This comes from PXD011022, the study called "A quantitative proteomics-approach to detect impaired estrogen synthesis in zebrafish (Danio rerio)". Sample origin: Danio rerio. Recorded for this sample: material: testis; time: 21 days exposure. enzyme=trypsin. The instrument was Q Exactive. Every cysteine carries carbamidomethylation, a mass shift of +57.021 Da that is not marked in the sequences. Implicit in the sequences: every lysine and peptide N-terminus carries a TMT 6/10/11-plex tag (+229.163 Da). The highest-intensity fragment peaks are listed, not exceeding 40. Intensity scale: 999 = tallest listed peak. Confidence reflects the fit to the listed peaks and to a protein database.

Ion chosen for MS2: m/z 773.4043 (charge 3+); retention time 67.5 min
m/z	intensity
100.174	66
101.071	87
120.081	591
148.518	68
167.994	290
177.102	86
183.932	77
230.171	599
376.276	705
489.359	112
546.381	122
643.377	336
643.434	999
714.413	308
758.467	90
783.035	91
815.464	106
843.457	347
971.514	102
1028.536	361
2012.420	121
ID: IGWGAEQGVGGFGDDPGIK [near certain, 99%]
Precursor mass error: -8.5 ppm
Matched intensity: 86%
Cleavages seen: 10 of 18
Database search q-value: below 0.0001
Protein: Immediate early response 3-interacting protein 1 (ier3ip1, Q4VBI2)
Residues: 31-49
What each peak is:
m/z 101.07: immonium Q
m/z 120.08: immonium F
m/z 230.17: whole tag
m/z 376.28: y1
m/z 489.36: y2
m/z 546.38: y3
m/z 643.38: b4
m/z 643.43: y4
m/z 714.41: b5
m/z 758.47: y5
m/z 815.46: a6
m/z 843.46: b6
m/z 971.51: b7
m/z 1028.54: b8